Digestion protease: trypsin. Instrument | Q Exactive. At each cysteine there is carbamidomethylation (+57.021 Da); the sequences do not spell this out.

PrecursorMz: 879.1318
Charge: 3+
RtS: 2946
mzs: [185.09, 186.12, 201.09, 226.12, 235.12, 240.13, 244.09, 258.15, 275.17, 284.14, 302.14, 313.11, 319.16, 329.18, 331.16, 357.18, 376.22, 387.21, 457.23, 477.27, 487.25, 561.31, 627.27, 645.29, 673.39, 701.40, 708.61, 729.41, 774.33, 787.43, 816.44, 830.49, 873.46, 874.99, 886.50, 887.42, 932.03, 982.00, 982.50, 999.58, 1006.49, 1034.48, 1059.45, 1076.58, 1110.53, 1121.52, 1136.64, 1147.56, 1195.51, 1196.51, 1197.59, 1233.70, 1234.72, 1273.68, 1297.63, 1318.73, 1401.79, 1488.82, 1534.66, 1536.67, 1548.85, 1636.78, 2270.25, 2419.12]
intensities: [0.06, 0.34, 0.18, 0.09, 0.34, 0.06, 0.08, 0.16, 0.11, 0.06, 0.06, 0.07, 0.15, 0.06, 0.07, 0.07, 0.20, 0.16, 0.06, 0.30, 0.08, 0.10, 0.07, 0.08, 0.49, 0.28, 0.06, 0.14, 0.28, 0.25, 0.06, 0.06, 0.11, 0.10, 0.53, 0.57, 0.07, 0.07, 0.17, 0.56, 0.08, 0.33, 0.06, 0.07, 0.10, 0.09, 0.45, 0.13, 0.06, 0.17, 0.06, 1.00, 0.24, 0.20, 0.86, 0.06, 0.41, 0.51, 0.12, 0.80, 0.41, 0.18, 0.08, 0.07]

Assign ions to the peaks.
internal SP 185.09; b2 201.09; internal PH 235.12; internal NE 244.09; y2-17 258.15; y2 275.17; internal SDK 331.16; internal NEI 357.18; y3 376.22; y4 477.27; internal PHIVN 561.31; b6-18 627.27; b6 645.29; y6 673.39; y13^2+ 701.40; b7 774.33; y7 787.43; precursor-17^3+ 873.46; y16^2+ 874.99; y8 886.50; b8 887.42; b18^2+ 982.00; y9 999.58; a9 1006.49; b9 1034.48; y10 1136.64; b10 1147.56; y11 1233.70; y23-18^2+ 1273.68; y13 1401.79; y14 1488.82; b15 1636.78

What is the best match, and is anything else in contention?
AESDKNEIFLSPAPHIVNPVTTQK, 99%

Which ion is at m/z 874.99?
m/z 874.99 corresponds to y16^2+, i.e. the last 16 residues (FLSPAPHIVNPVTTQK), charge 2+.

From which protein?
Ion-translocating oxidoreductase complex subunit D (rnfD, A0A0B7GUH1, Treponema phagedenis), residues 2 to 25.